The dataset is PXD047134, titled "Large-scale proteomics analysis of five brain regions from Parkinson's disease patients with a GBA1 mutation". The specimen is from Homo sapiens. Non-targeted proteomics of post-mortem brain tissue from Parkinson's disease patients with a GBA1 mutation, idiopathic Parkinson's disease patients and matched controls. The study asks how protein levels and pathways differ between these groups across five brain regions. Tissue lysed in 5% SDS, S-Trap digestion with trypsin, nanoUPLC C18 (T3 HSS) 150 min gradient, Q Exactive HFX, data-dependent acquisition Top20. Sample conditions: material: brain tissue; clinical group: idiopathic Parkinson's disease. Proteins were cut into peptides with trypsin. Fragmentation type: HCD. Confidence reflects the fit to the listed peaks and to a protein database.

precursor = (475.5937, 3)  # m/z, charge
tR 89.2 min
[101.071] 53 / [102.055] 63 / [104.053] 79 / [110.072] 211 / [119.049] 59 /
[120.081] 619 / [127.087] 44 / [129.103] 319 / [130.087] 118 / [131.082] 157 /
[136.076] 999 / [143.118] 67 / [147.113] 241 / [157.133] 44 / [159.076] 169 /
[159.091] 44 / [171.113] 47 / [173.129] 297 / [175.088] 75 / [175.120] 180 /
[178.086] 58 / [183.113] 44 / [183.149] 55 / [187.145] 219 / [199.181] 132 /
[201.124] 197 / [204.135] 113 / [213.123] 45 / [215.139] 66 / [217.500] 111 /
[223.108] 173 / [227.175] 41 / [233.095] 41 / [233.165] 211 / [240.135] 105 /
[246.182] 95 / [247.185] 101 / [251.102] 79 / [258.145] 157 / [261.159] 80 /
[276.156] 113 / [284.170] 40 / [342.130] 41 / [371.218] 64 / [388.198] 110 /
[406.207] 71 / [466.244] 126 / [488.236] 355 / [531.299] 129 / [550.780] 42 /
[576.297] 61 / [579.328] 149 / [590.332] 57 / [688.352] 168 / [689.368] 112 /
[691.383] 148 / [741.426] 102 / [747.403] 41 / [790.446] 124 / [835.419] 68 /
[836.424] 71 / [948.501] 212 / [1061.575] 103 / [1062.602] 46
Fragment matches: Imm-Y at 136.076 | y1-18 at 129.103 | y1 at 147.113 | y9 at 948.501 | a2 at 223.108 | y11-17^2 at 579.328 | y10^2 at 531.299 | y9-17^2 at 466.244 | y7 at 790.446 | y1-17 at 130.087 | y2 at 204.135 | y10 at 1061.575 | b2 at 251.102 | Imm-E at 102.055 | y5 at 576.297 | b2-18 at 233.095
First choice: YSILGTTLKDEGK
ID confidence: 99%
PTMs: none; Chemical formula: C63H105N15O22; Theoretical neutral mass: 1423.7559 Da; Explained intensity: 36%; Bond coverage: 7 of 12; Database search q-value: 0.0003; Protein match: WD repeat-containing protein 1 (WDR1, O75083); Location: 472-484; Species: Homo sapiens; Measured neutral mass: 1423.759 Da; Cleavage: one end was not made by the enzyme; Order taken from the database: Y1-S2, G5-T6, T7-L8, K9-E11